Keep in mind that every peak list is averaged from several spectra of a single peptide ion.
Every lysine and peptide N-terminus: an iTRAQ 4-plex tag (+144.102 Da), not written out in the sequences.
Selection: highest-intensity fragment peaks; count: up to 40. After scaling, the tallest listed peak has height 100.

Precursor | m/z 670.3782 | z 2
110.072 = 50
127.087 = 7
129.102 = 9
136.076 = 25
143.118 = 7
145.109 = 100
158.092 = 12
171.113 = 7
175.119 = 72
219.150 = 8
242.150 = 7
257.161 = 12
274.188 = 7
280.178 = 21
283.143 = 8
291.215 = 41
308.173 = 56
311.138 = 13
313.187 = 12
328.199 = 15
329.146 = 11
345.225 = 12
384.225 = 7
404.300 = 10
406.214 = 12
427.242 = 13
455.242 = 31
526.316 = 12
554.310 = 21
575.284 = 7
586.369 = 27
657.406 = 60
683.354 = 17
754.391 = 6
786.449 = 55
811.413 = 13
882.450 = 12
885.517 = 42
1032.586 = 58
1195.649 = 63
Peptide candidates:
1. YFVEAGAIAVR: confident
Chemical formula: C60[13C]3H98N15[15N]O16
Calculated mass: 1338.7418 Da
Share of listed intensity explained: 76%
Residues whose order the peaks leave open: none
Fragment matches: Y immonium at 136.076 | internal AV-CO at 143.118 | intact tag at 145.109 | y1-NH3 at 158.092 | internal AV at 171.113 | y1 at 175.119 | internal GAI at 242.150 | y2-NH3 at 257.161 | y2 at 274.188 | a1 at 280.178 | b1 at 308.173 | internal AGAI at 313.187 | y3-NH3 at 328.199 | internal EAGA at 329.146 | y3 at 345.225 | a2 at 427.242 | b2 at 455.242 | a3 at 526.316 | b3 at 554.310 | y6 at 586.369 | y7 at 657.406 | b4 at 683.354 | b5 at 754.391 | y8 at 786.449 | b6 at 811.413 | b7 at 882.450 | y9 at 885.517 | y10 at 1032.586

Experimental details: Taxon: Plasmodium falciparum. MS2 fragmentation method: HCD.